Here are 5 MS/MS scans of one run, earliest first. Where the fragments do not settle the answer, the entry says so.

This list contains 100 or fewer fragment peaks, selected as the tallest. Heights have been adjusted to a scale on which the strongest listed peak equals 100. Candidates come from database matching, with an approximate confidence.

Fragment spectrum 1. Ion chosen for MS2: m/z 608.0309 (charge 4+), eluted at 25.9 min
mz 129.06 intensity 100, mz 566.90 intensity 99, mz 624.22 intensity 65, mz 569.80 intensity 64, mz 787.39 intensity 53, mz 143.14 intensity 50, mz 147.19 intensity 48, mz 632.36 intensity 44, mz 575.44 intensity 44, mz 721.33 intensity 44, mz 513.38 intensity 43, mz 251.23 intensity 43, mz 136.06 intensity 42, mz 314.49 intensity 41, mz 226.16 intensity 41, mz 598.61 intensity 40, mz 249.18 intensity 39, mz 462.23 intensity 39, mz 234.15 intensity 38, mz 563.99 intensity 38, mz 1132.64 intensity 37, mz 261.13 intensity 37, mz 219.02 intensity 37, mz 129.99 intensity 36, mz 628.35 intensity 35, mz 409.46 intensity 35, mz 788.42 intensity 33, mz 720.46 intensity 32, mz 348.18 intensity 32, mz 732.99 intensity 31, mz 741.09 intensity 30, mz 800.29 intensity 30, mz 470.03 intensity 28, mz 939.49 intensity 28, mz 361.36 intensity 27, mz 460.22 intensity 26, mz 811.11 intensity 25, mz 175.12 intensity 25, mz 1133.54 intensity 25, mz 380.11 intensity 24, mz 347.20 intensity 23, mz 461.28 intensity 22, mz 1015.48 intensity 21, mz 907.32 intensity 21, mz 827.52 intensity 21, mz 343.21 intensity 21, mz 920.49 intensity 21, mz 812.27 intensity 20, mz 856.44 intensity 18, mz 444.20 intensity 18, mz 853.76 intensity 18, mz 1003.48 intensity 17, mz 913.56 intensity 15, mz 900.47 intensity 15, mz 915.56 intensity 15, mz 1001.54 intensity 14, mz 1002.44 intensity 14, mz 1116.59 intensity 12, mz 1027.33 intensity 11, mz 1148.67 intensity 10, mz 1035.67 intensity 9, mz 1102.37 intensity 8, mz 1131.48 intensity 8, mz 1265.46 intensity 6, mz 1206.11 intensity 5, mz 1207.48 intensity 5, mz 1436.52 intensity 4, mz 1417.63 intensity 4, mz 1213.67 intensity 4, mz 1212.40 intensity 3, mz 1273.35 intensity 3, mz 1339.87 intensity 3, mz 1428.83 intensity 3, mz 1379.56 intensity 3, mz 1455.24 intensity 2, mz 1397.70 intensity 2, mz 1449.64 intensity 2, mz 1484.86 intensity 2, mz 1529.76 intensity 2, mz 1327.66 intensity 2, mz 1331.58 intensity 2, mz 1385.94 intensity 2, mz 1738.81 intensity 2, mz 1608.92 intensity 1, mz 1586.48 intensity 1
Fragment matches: {"147.19": "y1", "234.15": "y2", "462.23": "y4", "907.32": "y8", "1035.67": "y9", "1132.64": "y10", "566.90": "y10(2+)", "632.36": "y11(2+)", "741.09": "y13(2+)", "853.76": "y15(2+)", "569.80": "y15(3+)", "251.23": "b2", "380.11": "b3", "624.22": "b5", "721.33": "b6", "361.36": "b6(2+)", "129.06": "y1-18", "347.20": "y3-18", "444.20": "y4-18", "1148.67": "y20-18(2+)", "800.29": "b7-18", "1015.48": "b9-18 or y18-18(2+)", "1133.54": "y10 M+1"}
Peptide: LHEDEPPQSMMPQSTEKPMSK selected as M+2
Conf.: confident, 99%

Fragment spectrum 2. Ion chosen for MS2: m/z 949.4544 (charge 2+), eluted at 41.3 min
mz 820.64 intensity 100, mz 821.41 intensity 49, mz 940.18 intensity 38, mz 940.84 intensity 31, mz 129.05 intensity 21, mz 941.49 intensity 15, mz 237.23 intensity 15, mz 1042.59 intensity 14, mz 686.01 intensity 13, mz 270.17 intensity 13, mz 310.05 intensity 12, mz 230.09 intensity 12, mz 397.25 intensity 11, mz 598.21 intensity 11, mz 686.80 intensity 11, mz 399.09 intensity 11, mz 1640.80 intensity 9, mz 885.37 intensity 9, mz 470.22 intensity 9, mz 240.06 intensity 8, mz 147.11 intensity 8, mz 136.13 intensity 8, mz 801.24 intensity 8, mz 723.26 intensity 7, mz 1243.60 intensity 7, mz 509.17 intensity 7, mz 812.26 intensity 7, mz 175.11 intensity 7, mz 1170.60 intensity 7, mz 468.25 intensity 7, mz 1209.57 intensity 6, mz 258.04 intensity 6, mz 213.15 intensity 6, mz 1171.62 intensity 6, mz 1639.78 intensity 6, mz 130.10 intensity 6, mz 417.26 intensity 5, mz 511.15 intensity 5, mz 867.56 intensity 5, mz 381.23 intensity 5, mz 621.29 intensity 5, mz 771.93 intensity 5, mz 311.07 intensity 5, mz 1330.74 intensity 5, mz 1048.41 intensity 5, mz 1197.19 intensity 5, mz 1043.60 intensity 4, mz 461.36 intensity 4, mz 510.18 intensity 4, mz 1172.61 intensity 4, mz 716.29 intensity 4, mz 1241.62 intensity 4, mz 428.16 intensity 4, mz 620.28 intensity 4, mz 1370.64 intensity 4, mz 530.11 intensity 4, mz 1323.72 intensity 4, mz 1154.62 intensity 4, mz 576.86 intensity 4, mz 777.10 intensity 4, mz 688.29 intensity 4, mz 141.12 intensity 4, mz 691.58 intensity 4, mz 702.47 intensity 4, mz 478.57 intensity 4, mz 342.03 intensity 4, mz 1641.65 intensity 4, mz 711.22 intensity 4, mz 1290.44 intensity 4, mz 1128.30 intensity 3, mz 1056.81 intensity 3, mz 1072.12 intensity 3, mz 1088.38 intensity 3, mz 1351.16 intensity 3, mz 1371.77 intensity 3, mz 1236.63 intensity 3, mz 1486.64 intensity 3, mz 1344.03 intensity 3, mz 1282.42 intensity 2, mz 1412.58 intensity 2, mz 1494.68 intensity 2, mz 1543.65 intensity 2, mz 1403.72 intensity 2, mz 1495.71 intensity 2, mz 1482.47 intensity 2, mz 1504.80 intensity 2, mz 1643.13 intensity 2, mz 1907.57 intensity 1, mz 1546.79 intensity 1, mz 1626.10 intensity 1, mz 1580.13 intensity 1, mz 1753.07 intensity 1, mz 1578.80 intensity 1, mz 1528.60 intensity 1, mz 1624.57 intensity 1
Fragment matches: {"147.11": "y1", "310.05": "y2", "397.25": "y3", "468.25": "y4", "801.24": "y7", "1042.59": "y9", "1170.60": "y10", "1241.62": "y11", "621.29": "y11(2+)", "1370.64": "y12", "686.01": "y12(2+)", "771.93": "y14(2+)", "1639.78": "y15", "820.64": "y15(2+)", "885.37": "y16(2+)", "258.04": "b2", "129.05": "y1-18", "240.06": "b2-18", "509.17": "b5-18", "1412.58": "b13-17", "230.09": "a2", "940.18": "precursor-18(2+)", "940.84": "precursor-17(2+)", "136.13": "immonium Y", "1043.60": "y9 M+1", "1171.62": "y10 M+1", "1371.77": "y12 M+1"}
Peptide: QEPGDEAQIKDFAASYK selected as M+1
Conf.: confident, 99%

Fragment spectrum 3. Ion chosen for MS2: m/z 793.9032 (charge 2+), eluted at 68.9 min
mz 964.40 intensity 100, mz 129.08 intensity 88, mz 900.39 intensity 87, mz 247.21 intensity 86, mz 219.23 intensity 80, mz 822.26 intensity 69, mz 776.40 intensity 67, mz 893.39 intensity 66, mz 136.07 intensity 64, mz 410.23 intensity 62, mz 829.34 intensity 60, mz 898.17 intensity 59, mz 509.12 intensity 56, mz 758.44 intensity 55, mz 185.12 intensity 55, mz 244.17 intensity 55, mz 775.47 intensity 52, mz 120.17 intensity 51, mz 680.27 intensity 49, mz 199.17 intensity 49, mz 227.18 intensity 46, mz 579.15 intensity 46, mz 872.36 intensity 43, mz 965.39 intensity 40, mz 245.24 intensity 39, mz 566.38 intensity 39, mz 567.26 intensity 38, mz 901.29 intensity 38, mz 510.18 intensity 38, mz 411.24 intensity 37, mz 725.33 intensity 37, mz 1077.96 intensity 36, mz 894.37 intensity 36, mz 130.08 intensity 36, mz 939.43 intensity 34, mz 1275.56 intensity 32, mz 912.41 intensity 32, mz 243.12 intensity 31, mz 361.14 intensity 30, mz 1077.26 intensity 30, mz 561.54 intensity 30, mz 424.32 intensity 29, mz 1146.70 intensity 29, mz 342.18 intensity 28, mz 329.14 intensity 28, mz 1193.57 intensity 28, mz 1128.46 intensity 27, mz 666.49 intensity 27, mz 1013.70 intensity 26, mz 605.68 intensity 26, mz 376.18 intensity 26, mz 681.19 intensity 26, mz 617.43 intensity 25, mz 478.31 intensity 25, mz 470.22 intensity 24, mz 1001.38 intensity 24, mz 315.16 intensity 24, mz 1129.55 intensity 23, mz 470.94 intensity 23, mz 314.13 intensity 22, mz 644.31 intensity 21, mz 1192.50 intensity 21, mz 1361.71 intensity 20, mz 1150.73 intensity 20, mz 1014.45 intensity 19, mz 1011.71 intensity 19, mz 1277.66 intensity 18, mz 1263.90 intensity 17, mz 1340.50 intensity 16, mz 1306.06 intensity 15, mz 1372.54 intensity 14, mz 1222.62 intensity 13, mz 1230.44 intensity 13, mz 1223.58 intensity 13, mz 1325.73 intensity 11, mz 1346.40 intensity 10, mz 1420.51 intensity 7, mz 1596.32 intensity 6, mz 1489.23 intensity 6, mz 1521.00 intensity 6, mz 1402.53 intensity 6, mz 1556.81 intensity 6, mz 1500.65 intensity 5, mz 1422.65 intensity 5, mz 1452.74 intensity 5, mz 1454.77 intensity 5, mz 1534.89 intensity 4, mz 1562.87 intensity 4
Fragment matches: {"361.14": "y3", "758.44": "y7", "725.33": "y13(2+)", "829.34": "b7", "900.39": "b8", "901.29": "b8 M+1"}
Peptide: HCPIC(+47.98)RAAIRGSVR
Conf.: doubtful, 25%
Runners-up: HC(+47.98)PICRAAIRGSVR (doubtful, 10%); other (leaning, 65%)

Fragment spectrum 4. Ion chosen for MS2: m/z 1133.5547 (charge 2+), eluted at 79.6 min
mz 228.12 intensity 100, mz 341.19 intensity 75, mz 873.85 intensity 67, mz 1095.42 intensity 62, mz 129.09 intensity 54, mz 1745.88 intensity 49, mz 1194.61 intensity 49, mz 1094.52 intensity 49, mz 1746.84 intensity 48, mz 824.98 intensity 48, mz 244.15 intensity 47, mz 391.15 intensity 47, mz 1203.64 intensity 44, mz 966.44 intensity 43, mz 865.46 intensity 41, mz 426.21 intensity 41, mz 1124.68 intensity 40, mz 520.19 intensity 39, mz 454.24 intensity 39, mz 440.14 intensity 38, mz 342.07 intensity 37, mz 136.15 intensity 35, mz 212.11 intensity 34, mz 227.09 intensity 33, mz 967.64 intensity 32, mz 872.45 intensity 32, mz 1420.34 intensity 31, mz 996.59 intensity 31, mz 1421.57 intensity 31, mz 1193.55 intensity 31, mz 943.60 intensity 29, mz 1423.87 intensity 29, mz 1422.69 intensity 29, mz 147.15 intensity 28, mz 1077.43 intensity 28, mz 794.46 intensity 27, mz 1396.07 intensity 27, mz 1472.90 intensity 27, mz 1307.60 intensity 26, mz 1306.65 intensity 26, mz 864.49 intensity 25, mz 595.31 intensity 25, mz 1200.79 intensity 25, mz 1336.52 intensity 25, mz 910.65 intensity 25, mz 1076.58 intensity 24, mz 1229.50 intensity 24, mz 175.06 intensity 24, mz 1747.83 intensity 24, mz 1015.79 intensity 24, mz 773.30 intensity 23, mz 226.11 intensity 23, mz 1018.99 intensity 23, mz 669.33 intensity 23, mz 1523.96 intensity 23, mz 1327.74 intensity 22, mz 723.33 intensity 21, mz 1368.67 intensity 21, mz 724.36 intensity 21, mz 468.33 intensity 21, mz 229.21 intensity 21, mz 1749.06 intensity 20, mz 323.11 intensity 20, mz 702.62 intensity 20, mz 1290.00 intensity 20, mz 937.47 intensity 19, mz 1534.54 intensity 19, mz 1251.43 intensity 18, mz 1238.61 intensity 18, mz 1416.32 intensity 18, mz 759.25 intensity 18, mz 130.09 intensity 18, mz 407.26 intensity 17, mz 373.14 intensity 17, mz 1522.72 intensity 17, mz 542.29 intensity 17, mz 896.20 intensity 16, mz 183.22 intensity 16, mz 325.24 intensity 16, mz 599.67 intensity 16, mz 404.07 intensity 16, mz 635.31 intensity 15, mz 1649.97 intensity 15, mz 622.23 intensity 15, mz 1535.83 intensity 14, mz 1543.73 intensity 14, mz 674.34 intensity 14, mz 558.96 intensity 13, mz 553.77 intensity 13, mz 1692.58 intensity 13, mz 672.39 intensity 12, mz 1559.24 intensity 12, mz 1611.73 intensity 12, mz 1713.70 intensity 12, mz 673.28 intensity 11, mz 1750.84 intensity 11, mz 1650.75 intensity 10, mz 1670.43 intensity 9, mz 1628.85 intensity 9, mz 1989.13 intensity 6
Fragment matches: {"147.15": "y1", "404.07": "y3", "622.23": "y5", "723.33": "y6", "794.46": "y7", "865.46": "y8", "966.44": "y9", "1094.52": "y10", "1193.55": "y11", "1306.65": "y12", "824.98": "y15(2+)", "1745.88": "y16", "873.85": "y16(2+)", "228.12": "b2", "391.15": "b3", "520.19": "b4", "129.09": "y1-18", "1077.43": "y10-17", "373.14": "b3-18", "1076.58": "y19(2+) or y10-18", "136.15": "immonium Y", "1307.60": "y12 M+1", "1746.84": "y16 M+1"}
Peptide: LNYEPNIDLVQTAATSMQEK selected as M+1
Conf.: leaning, 75%
Runners-up: LNYEPN(+0.98)IDLVQTAATSMQEK (doubtful, 5%); LNYEPNIDLVQ(+0.98)TAATSMQEK (doubtful, 5%)

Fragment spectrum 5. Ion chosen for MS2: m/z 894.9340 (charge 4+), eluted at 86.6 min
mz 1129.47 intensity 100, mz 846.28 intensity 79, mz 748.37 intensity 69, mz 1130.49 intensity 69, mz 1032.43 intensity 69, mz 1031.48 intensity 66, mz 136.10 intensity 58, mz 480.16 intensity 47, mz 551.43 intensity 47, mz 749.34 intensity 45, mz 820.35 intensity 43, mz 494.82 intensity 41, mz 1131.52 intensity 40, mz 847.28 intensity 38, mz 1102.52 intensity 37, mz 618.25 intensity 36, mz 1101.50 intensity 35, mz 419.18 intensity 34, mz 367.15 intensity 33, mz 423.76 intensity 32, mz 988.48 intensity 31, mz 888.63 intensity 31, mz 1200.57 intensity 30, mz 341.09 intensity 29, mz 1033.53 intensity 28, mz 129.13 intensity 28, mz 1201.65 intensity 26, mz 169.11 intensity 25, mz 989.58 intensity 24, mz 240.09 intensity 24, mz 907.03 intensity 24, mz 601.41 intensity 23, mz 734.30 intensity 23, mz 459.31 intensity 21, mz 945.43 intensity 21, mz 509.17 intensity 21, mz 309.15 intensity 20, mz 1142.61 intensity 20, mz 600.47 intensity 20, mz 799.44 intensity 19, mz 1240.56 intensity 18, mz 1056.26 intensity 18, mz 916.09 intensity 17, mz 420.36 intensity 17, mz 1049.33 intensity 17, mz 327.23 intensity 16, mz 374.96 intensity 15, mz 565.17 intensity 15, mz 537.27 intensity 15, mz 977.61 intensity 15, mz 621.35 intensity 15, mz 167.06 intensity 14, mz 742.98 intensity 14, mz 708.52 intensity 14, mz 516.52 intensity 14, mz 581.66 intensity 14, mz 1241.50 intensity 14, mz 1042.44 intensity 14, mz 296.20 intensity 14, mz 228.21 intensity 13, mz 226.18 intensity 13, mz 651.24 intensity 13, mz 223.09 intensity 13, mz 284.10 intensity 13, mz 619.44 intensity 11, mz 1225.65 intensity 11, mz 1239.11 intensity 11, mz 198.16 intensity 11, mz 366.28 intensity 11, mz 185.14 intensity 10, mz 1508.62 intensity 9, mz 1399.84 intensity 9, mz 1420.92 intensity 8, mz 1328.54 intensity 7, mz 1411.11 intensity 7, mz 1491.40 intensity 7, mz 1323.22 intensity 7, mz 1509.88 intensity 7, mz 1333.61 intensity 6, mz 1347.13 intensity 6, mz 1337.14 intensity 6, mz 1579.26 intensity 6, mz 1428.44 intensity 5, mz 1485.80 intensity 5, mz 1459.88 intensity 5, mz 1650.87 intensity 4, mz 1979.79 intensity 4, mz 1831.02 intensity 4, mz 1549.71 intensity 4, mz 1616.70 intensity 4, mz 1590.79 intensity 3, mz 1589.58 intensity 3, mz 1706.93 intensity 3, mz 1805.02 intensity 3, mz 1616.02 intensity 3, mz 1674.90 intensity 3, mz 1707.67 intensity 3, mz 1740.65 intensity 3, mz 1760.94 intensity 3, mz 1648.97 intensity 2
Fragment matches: {"419.18": "y3", "846.28": "y6", "423.76": "y6(2+)", "945.43": "y7", "1032.43": "y8", "1129.47": "y9", "565.17": "y9(2+)", "1549.71": "y29(2+)", "296.20": "b3", "367.15": "b4", "480.16": "b5", "820.35": "b8", "459.31": "b9(2+)", "988.48": "b10", "494.82": "b10(2+)", "1101.50": "b11", "551.43": "b11(2+)", "1200.57": "b12", "1328.54": "b13", "708.52": "b14(2+)", "1831.02": "b19", "916.09": "b19(2+)", "651.24": "y5-98", "748.37": "y6-98", "1031.48": "y9-98", "1240.56": "y10-17", "1485.80": "b15-17", "907.03": "b19-18(2+)", "1579.26": "b32-98(2+)", "516.52": "y9-98(2+) or y8(2+)", "136.10": "immonium Y", "847.28": "y6 M+1", "989.58": "b10 M+1", "1033.53": "y8 M+1", "1130.49": "y9 M+1", "1201.65": "b12 M+1", "1241.50": "y10-17 M+1"}
Peptide: ASHALPQDPAIVQSSLGSAPAASYQPSVPYS(+79.97)PFR
Conf.: confident, 98%

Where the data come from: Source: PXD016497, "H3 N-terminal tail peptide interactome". The sample derives from Xenopus laevis. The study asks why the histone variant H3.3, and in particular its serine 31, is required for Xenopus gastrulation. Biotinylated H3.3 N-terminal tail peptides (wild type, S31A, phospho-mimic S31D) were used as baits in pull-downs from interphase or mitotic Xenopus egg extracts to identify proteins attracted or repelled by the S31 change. Experimental condition: material: egg extract; extract: biotinylated H3.3 N-terminal tail peptide pull-down, streptavidin beads. Digestion was done with trypsin. Instrument: Orbitrap Fusion, HCD. Low-resolution MS/MS; allow 0.5 m/z on fragment masses.